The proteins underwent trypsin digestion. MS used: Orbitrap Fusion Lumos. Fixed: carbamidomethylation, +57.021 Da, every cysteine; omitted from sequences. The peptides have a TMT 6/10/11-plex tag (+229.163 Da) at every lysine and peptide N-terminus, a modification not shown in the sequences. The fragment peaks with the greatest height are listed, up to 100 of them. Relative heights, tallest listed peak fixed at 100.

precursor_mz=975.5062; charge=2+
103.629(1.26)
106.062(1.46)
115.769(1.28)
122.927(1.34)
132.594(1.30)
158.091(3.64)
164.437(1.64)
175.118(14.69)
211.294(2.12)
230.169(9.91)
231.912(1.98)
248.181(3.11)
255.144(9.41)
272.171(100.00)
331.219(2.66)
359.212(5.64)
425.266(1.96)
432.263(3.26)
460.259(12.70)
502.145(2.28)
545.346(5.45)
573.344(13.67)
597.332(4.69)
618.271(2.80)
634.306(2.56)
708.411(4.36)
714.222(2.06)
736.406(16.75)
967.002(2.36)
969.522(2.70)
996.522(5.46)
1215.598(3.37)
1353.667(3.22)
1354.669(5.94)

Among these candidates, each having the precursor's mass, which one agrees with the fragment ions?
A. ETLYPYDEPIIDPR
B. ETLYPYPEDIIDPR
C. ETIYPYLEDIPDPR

(C)

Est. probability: 99%
Peaks accounted for:
158.09 y_1-NH3
175.12 y_1
230.17 whole tag
255.14 y_2-NH3
272.17 y_2
331.22 a_1
359.21 b_1
432.26 a_2
460.26 b_2
545.35 a_3
573.34 b_3
597.33 y_5
618.27 int. PYLED
708.41 a_4
736.41 b_4
996.52 b_6
1353.67 b_9